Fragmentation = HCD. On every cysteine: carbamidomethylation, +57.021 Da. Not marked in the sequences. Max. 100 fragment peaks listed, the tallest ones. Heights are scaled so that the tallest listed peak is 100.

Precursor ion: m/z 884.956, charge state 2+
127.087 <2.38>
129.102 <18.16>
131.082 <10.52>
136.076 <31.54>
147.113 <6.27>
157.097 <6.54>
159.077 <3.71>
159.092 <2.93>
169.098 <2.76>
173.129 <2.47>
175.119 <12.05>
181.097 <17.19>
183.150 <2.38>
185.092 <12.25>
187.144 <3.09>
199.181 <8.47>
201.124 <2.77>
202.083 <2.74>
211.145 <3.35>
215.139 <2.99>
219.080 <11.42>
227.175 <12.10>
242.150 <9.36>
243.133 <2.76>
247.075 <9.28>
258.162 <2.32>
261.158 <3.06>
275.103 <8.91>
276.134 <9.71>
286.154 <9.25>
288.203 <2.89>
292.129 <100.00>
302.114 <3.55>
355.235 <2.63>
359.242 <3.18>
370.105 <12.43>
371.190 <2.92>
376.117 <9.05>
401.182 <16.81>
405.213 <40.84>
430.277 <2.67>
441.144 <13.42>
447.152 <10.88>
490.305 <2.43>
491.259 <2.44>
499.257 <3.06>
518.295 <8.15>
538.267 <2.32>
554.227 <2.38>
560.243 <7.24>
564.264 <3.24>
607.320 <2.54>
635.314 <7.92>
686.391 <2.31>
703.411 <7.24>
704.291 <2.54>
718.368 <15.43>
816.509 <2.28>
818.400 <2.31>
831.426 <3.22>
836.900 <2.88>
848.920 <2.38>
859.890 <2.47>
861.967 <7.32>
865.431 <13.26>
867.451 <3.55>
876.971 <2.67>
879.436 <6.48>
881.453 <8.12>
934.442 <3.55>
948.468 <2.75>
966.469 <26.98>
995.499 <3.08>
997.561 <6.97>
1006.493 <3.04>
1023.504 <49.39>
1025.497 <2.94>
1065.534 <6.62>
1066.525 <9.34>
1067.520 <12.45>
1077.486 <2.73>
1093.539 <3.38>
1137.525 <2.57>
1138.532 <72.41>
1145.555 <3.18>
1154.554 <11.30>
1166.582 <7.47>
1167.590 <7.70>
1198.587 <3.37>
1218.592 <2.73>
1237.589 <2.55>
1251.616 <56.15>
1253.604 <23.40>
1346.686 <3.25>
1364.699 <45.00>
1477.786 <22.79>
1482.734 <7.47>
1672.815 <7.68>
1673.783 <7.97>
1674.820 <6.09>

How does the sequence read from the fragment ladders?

A precursor at m/z 884.956 with charge 2+ means a neutral mass of 1767.897 Da.

y series, C-terminal residue first, counted from water plus a proton (19.018):
y1 175.119: +156.101 = R
y2 288.203: +113.084 = L/I
y3 359.242: +71.039 = A
y4 430.277: +71.035 = A
y6 718.368: +288.091 = a gap that fits C(+57.02) + Q (order open)
y7 865.431: +147.063 = F
y9 1023.504: +158.073 = a gap that fits A + S, or G + T (order open)
y10 1138.532: +115.028 = D
y11 1251.616: +113.084 = L/I
y12 1364.699: +113.083 = L/I
y13 1477.786: +113.087 = L/I
Spacing between the final y ion and MH+: 291.12 = a gap that fits Q + Y (order open)

b series, N-terminal residue first, counted from a proton (1.007):
b2 292.129: +291.122 = a gap that fits Q + Y (order open)
b3 405.213: +113.084 = L/I
b4 518.295: +113.082 = L/I

Reading, N- to C-terminus: <291.122>LLLD<158.073>F<288.091>AALR (unresolved stretches are given as masses). Mass does not tell L from I, so L stands for either.

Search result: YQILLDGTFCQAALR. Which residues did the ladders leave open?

291.122 Da is YQ, whose residues add up to 291.122.
158.073 Da is GT, whose residues add up to 158.069.
288.091 Da is C[+57.0215]Q, whose residues add up to 288.089.
The whole peptide comes to 1767.898 Da, against 1767.897 measured.

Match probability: 0.99
Ion assignments: 131.082 = int. GT-CO, 136.076 = imm Y, 159.077 = int. GT, 175.119 = y1, 199.181 = int. IL-CO, 227.175 = int. IL, 242.150 = int. QI, 275.103 = b2-NH3, 288.203 = y2, 292.129 = b2, 355.235 = int. QIL, 359.242 = y3, 405.213 = b3, 430.277 = y4, 490.305 = a4, 518.295 = b4, 718.368 = y6, 865.431 = y7, 948.468 = y8-H2O, 1023.504 = y9, 1138.532 = y10, 1251.616 = y11, 1346.686 = y12-H2O, 1364.699 = y12, 1477.786 = y13